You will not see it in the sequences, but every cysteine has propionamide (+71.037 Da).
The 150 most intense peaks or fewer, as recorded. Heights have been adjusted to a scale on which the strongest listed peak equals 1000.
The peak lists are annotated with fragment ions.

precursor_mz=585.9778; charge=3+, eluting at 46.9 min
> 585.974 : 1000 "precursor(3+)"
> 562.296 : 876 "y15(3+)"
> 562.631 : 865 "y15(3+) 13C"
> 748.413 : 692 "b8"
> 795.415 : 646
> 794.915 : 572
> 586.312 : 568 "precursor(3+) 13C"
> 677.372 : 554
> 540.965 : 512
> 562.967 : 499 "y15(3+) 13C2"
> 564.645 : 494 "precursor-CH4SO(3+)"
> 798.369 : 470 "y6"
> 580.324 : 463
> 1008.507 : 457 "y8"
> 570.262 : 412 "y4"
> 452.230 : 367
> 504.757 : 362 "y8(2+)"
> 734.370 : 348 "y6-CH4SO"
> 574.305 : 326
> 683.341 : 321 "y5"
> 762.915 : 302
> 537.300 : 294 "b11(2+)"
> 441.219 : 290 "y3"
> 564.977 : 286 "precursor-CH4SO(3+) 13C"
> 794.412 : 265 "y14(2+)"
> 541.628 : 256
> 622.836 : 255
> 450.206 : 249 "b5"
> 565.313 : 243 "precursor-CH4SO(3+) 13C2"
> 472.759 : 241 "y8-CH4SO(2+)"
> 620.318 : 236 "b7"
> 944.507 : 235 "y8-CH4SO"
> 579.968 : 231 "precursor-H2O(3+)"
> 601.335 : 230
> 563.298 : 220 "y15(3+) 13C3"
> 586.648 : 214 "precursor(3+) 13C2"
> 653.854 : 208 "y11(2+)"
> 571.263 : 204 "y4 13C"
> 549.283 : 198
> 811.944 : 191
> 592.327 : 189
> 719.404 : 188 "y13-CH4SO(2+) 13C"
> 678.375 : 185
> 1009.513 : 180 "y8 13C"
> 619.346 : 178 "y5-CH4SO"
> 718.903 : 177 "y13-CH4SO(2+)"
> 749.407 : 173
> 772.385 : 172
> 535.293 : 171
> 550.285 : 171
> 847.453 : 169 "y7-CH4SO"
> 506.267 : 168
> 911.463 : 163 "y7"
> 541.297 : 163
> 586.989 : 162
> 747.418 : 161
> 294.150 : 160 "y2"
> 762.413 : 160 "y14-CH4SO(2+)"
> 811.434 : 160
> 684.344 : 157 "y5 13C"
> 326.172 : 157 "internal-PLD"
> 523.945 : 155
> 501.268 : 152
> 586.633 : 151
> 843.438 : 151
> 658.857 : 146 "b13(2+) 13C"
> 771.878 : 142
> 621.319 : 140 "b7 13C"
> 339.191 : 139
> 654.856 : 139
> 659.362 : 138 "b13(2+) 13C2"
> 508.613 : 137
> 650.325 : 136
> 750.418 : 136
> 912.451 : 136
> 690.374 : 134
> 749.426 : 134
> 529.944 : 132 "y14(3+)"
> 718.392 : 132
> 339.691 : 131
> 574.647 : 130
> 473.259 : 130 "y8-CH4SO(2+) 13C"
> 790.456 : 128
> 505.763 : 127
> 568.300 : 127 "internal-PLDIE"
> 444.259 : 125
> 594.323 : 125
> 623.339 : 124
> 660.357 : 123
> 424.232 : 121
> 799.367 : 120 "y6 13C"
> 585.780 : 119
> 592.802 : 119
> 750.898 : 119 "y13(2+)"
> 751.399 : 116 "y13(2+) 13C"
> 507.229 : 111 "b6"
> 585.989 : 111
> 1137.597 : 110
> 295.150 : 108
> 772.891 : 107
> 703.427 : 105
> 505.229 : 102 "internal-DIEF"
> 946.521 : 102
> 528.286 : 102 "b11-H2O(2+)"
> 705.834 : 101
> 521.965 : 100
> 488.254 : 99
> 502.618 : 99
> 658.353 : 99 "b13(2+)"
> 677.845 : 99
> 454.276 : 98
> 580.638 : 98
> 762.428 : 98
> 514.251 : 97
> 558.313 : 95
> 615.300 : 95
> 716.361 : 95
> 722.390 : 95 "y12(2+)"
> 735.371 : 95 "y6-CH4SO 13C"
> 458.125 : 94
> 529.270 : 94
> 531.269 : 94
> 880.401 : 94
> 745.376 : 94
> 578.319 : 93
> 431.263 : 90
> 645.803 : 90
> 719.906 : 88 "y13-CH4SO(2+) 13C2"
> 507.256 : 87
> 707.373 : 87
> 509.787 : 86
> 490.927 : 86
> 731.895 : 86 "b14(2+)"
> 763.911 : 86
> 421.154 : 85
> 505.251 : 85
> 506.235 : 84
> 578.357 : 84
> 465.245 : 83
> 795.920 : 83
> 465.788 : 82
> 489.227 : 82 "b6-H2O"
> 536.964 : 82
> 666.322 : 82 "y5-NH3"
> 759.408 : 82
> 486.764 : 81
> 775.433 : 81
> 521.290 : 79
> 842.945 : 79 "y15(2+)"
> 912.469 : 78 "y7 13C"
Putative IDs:
1. APSGHGLKPLDIEFM[+15.9949]K (very high)
Modifications: oxidation on M15 | Calculated mass: 1754.9025 Da | Mass error: +5.1 ppm | Bond coverage: 14 of 15 | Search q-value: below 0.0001 | From protein: Septin-7 (SEPTIN7, Q16181) | Protein's organism: Homo sapiens | Cleavage: one end was not made by the enzyme

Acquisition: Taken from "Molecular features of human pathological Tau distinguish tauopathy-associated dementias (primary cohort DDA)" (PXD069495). Derived from Homo sapiens. Conditions of this sample: material: cerebral cortex; clinical group: Alzheimer disease; extract: sarkosyl-insoluble fraction. Protease: trypsin. Instrument | timsTOF Pro.